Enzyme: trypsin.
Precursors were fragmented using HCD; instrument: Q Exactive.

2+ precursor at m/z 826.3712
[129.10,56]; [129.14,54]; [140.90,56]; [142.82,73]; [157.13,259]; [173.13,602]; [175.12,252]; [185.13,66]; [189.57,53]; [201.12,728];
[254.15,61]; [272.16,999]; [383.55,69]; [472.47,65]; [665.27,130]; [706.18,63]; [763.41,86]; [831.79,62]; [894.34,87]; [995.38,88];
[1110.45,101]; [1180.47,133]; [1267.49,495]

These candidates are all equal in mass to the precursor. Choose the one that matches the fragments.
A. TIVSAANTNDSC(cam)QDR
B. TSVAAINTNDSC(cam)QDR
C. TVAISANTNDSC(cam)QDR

Answer: C (TVAISANTNDSC(cam)QDR). Matching b and y ions: 5 for A, 4 for B and 8 for C.

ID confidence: 99%
Peak labels: internal-AI-CO 157.13 | a2 173.13 | y1 175.12 | internal-AI 185.13 | b2 201.12 | b3-H2O 254.15 | b3 272.16 | y5 665.27 | y7 894.34 | y8 995.38 | y10 1180.47 | y11 1267.49